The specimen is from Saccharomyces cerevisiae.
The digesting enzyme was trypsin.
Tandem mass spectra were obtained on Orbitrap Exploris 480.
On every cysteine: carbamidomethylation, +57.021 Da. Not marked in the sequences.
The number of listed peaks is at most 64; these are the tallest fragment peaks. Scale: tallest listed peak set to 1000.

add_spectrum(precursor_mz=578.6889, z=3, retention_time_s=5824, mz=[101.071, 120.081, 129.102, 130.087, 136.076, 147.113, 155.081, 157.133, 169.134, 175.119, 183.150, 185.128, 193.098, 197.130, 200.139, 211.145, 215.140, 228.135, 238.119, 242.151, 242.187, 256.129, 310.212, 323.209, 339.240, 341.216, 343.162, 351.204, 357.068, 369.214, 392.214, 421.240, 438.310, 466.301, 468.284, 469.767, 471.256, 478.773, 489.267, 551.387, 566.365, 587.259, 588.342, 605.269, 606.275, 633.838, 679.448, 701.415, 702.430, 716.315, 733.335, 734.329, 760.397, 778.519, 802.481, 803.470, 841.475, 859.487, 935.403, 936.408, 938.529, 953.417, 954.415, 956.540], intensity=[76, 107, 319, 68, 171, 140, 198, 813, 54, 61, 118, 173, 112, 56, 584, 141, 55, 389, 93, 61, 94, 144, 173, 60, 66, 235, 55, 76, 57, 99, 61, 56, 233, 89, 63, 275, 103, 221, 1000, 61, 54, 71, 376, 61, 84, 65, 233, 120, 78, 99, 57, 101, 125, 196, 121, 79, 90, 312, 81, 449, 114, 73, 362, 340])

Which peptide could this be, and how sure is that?
NIIKPIVPGTIVPSGTK
Confidence in the match: 99%

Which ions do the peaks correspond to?
147.11 -> y1; 392.21 -> y4; 489.27 -> y5; 701.42 -> y7; 859.49 -> y9; 956.54 -> y10; 478.77 -> y10^2+; 228.14 -> b2; 341.22 -> b3; 566.37 -> b5; 679.45 -> b6; 778.52 -> b7; 129.10 -> y1-H2O; 130.09 -> y1-NH3; 471.26 -> y5-H2O; 841.48 -> y9-H2O; 421.24 -> y9-H2O^2+; 938.53 -> y10-H2O; 469.77 -> y10-H2O^2+; 323.21 -> b3-H2O; 200.14 -> a2; 155.08 -> int. PG; 169.13 -> int. VP-CO; 183.15 -> int. PI-CO; 197.13 -> int. VP; 211.15 -> int. PI; 215.14 -> int. TI; 238.12 -> int. PGT-H2O; 242.19 -> int. IK; 256.13 -> int. PGT; 310.21 -> int. PIV; 339.24 -> int. IKP; 343.16 -> int. PSGT; 369.21 -> int. PGTI; 438.31 -> int. KPIV; 468.28 -> int. PGTIV